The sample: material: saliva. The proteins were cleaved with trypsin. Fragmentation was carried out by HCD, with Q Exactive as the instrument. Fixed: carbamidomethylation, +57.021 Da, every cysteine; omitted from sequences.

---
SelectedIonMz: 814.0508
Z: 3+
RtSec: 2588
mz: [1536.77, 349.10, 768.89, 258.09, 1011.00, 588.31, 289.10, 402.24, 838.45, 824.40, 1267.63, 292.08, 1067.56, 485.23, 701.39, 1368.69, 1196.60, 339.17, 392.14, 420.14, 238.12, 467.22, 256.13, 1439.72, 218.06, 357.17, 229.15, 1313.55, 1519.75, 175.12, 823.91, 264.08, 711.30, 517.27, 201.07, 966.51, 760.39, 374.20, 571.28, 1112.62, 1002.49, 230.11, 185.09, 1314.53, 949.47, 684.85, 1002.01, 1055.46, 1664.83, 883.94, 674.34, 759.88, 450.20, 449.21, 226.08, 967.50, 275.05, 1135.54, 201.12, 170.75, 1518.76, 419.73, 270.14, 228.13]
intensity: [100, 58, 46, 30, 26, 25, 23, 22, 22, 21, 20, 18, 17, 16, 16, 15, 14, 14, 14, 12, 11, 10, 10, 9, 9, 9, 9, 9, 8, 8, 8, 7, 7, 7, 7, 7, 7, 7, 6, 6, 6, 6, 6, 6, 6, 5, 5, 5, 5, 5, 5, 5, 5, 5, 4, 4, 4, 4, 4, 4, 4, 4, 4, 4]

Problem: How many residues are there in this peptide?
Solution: 23 residues in total.

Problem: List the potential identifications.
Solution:
#1 MCGAPSATQPATAETQHIADQVR: 99%

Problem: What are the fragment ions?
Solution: 175.12 = y1+ | 185.09 = PS internal | 218.06 = CG internal | 228.13 = QV internal | 230.11 = TQ internal | 238.12 = APS-H2O internal | 256.13 = APS internal | 264.08 = a2+ | 270.14 = PAT internal | 289.10 = CGA internal | 292.08 = b2+ | 349.10 = b3+ | 357.17 = PSAT internal | 392.14 = a4+ | 402.24 = y3+ | 419.73 = y7++ | 420.14 = b4+ | 485.23 = PSATQ internal | 517.27 = y4+ | 571.28 = y5-NH3+ | 588.31 = y5+ | 684.85 = y12++ | 701.39 = y6+ | 759.88 = y14-H2O++ | 760.39 = y14-H2O++ 13C | 768.89 = y14++ | 823.91 = y15-H2O++ | 824.40 = y15-NH3++ | 838.45 = y7+ | 966.51 = y8+ | 1002.01 = y19-H2O++ | 1002.49 = y19-NH3++ | 1011.00 = y19++ | 1067.56 = y9+ | 1196.60 = y10+ | 1267.63 = y11+ | 1368.69 = y12+ | 1439.72 = y13+ | 1518.76 = y14-H2O+ | 1519.75 = y14-NH3+ | 1536.77 = y14+ | 1664.83 = y15+

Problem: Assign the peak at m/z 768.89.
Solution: m/z 768.89 is labelled y14++, which refers to the last 14 residues (PATAETQHIADQVR), charge 2+.

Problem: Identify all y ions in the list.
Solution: y1, y3, y4, y5, y6, y7, y8, y9, y10, y11, y12, y13, y14, y15 and y19.

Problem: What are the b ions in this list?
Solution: b2, b3 and b4.

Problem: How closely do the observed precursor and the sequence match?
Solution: Theoretical m/z 814.0496; mass error +1.4 ppm.